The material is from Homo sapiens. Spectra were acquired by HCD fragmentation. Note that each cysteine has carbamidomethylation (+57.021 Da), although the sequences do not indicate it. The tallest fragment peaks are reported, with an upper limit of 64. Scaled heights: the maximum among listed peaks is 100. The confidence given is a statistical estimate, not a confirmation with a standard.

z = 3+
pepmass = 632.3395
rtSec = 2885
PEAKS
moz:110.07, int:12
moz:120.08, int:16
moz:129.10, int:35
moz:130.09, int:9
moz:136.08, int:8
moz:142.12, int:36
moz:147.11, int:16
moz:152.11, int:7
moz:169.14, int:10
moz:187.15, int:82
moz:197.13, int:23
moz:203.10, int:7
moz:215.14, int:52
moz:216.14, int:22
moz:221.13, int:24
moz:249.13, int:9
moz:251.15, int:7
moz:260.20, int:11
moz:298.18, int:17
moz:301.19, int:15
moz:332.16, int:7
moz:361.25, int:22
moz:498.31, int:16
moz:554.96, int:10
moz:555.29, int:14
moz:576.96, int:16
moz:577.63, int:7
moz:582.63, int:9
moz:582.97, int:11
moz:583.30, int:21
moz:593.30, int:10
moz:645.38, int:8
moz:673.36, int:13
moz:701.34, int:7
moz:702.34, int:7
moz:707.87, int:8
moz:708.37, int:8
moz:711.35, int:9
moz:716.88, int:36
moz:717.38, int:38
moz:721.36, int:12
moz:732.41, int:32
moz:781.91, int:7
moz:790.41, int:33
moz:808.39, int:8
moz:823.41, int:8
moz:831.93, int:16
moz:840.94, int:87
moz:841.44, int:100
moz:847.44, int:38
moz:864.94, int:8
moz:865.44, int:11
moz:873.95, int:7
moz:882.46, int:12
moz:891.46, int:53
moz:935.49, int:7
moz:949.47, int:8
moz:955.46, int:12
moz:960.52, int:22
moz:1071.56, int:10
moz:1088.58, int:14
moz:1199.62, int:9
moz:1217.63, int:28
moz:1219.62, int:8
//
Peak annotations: 147.11 -> y1+ +K, 260.20 -> y2+ +L, 361.25 -> y3+ +T, 498.31 -> y4+ +H, 645.38 -> y5+ +F, 732.41 -> y6+ +S, 847.44 -> y7+ +D, 960.52 -> y8+ +L, 1088.58 -> y9+ +Q, 1217.63 -> y10+ +E, 673.36 -> y11++ +K, 716.88 -> y12++ +S, 790.41 -> y13++ +F, 840.94 -> y14++ +T, 891.46 -> y15++ +T, 215.14 -> b2+ +IT, 935.49 -> b8+, 129.10 -> y1-H2O+, 130.09 -> y1-NH3+, 1071.56 -> y9-NH3+, 1199.62 -> y10-H2O+, 707.87 -> y12-H2O++, 708.37 -> y12-NH3++, 831.93 -> y14-H2O++, 882.46 -> y15-H2O++, 197.13 -> b2-H2O+, 298.18 -> b3-H2O+, 187.15 -> a2+, 203.10 -> int TT, 216.14 -> int SK, 221.13 -> int TF-CO, 249.13 -> int TF, 110.07 -> immonium H, 120.08 -> immonium F, 717.38 -> y12++ iso1, 841.44 -> y14++ iso1
Assignment: ITTFSKEQLDSFHTLK, near certain, 99%
PTMs: none | Error: +6.9 ppm | Bonds covered: 15 of 15 | Species: Homo sapiens